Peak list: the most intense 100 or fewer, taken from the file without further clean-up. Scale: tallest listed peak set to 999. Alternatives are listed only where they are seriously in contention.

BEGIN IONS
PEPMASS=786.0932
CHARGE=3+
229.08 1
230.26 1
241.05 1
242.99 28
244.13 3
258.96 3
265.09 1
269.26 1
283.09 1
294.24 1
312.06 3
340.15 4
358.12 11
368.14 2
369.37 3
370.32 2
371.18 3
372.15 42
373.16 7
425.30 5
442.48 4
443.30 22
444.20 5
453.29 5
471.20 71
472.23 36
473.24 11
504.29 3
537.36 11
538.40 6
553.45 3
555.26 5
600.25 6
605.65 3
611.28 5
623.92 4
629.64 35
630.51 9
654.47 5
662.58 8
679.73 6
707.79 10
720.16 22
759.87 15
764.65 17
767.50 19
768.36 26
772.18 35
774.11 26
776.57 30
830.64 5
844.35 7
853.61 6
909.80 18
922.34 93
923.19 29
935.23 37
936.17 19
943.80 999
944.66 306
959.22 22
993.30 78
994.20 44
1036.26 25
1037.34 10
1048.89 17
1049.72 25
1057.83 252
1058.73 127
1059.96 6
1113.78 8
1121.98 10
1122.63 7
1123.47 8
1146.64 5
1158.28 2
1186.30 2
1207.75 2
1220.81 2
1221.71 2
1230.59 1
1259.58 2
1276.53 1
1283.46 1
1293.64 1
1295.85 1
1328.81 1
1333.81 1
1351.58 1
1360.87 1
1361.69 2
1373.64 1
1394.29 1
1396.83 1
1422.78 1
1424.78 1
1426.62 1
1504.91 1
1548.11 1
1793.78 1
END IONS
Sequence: IEEVPELPLVVEDKVEGYK(carb)K (0.20) or IEEVPELPLVVEDK(carb)VEGYKK (0.15) or something else (0.65)
Precursor neutral mass: 2355.258 Da
Peak assignments (top candidate): 242.99 b2, 372.15 b3, 373.16 b3 isotope, 443.30 a4, 471.20 b4, 629.64 y16(3+), 774.11 y13(2+), 943.80 y16(2+), 993.30 y17(2+), 1057.83 y18(2+)

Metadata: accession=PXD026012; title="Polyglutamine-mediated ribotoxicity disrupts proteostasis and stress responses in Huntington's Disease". The study's record names Homo sapiens and Mus musculus. The study asks how polyglutamine-expanded huntingtin disrupts translation, leading to ribosome pausing, collisions and eIF5A depletion in Huntington's disease models. Proteomics was done on isolated polysomes, including RNase-digested polysomes, and on detergent-resistant aggregate fractions from HD mouse brain and cultured cells. Sample conditions: method: CID, ion trap MS/MS peak list (MaxQuant). Digest: trypsin. Fragments were measured at unit resolution, so match them within 0.5 m/z.